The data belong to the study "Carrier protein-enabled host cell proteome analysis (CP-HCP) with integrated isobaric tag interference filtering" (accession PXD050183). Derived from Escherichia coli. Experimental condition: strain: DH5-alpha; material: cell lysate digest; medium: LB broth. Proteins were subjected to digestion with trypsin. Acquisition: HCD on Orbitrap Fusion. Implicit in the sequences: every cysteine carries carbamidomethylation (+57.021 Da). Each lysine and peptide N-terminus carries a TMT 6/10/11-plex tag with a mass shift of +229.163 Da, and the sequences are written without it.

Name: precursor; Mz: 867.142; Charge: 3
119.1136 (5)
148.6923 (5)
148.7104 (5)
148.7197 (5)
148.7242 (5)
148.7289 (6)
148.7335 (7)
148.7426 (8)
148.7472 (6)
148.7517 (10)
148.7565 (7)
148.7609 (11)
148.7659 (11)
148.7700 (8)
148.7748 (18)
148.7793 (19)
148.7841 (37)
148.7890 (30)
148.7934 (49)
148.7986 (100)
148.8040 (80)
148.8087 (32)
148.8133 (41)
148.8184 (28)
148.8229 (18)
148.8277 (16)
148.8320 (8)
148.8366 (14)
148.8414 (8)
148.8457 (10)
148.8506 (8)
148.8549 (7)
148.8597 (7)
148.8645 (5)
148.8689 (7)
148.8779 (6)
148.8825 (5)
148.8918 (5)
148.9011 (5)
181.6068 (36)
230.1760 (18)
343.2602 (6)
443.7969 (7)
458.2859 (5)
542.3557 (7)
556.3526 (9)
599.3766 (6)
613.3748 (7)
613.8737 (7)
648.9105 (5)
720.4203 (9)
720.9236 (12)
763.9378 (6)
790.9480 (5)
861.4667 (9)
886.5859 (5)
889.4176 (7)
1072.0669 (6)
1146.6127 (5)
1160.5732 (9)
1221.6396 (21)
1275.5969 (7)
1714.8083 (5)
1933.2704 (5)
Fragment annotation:
| m/z | ion |
|---|---|
| 889.42 | y8 |
| 1160.57 | y11 +SAL |
| 1275.60 | y12 +D |
| 343.26 | b1 +I |
| 458.29 | b2 +D |
| 886.59 | b4 +KA |
| 443.80 | b4^2+ |
| 556.35 | b6^2+ +PQ |
| 613.37 | b7^2+ +N |
| 720.42 | b9^2+ +VD |
| 763.94 | b10^2+ +S |
| 790.95 | b11-NH3^2+ |
| 861.47 | precursor-NH3^3+ |
| 613.87 | b7^2+ M+1 |
| 720.92 | b9^2+ M+1 |
Proposed sequence: IDKAPQNVDSALTQGPEMAR
Estimated confidence: 0.90
Modifications: only the fixed ones
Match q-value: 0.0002
From protein: Soluble lytic murein transglycosylase (slt, P0AGC4)
Precursor neutral mass: 2598.404 Da
Order not shown by the fragments: K3-A4, P5-Q6, A11-L12, T13-R20